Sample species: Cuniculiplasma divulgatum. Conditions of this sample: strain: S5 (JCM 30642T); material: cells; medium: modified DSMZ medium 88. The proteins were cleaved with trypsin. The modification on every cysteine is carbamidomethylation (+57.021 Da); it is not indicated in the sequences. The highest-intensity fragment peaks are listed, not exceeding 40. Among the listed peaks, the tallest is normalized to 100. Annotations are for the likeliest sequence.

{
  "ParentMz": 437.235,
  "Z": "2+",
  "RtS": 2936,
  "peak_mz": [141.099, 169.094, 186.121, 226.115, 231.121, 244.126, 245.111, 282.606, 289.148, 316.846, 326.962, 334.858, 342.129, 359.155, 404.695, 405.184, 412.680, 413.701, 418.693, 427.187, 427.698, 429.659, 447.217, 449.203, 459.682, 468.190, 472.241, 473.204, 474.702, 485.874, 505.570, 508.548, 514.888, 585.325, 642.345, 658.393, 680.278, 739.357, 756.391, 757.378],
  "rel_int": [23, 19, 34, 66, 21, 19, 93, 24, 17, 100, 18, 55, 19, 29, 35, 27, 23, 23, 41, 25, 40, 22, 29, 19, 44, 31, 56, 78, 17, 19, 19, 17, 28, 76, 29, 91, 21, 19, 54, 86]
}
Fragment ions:
289.15 → y3
244.13 → b2
359.16 → b3
472.24 → b4
585.33 → b5
642.35 → b6
756.39 → b7
226.12 → b2-H2O
342.13 → b3-NH3
739.36 → b7-NH3
Match: KDDLLGNV
Certainty: 99%
Mods: none
Theoretical neutral mass: 872.4603 Da
Matched intensity: 25%
Bonds covered: 6 of 7
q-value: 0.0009
Residues the ladder does not order: K1-D2